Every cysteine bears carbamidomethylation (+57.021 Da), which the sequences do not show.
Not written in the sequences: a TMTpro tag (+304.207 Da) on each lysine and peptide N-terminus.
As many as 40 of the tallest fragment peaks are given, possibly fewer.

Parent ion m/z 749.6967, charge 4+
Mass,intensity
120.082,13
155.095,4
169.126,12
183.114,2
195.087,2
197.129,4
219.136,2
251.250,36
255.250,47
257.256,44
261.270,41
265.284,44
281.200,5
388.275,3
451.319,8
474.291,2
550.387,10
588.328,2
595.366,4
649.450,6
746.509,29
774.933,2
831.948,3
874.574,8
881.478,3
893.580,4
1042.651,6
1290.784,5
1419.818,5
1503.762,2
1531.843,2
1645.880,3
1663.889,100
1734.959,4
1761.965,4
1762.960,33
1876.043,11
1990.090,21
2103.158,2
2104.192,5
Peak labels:
451.319  y1+ +K
550.387  y2+ +V
649.450  y3+ +V
746.509  y4+ +P
893.580  y5+ +F
874.574  b2+ +HK
1042.651  b4+ +PA
595.366  b5++ +F
1290.784  b6+ +T
1419.818  b7+ +E
774.933  b8++ +E
1663.889  b9+ +D
1762.960  b10+ +V
588.328  b10+++
1876.043  b11+ +L
1990.090  b12+ +N
2103.158  b13+ +I
2104.192  y16-H2O+
1531.843  b8-NH3+
1645.880  b9-H2O+
1734.959  a10+
197.129  internal PV
120.082  F immonium
Shortlist:
  HKPAFTEEDVLNIFPVVK (high)
Precursor error: +7.1 ppm
Bonds covered: 15 of 17
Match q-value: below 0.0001
Precursor neutral mass: 2994.758 Da
Order not shown by the fragments: H1-K2, P3-A4

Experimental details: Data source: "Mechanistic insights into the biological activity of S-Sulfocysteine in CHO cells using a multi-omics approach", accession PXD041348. The sample was sourced from Cricetulus griseus. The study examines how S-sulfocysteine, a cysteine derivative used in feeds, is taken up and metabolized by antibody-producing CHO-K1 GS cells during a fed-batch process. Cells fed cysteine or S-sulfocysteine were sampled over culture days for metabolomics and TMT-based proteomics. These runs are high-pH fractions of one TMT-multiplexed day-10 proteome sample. Conditions of this sample: run type: fraction series; strain: CHO-K1 GS; material: cells; extract: tryptic peptides, high pH reversed-phase fraction; fraction: fraction 4. The digestion used trypsin. Data acquired on timsTOF Pro.